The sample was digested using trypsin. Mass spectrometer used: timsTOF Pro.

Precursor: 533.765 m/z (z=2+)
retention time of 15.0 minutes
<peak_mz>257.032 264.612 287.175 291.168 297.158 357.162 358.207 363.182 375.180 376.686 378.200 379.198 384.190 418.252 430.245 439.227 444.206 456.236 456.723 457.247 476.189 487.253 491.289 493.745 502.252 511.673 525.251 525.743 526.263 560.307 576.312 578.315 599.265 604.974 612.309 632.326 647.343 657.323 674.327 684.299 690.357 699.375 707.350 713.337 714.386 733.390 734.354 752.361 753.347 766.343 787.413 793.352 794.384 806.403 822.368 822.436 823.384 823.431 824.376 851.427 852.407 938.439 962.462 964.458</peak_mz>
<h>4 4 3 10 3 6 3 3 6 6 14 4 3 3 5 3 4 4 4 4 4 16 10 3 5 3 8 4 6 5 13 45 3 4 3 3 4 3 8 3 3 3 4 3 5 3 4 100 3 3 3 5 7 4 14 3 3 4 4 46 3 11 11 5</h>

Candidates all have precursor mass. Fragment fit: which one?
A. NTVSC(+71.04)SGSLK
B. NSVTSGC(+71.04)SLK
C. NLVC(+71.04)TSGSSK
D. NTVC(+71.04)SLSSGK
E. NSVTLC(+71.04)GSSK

The answer is NTVC(+71.04)SLSSGK, option D.

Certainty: confident, 99%
Identified fragments: 287.175: a3; 291.168: y3; 297.158: b3-H2O; 376.686: y7++; 378.200: y4; 491.289: y5; 525.251: p-NH3++; 560.307: y6-H2O; 578.315: y6; 734.354: y7-H2O; 752.361: y7; 851.427: y8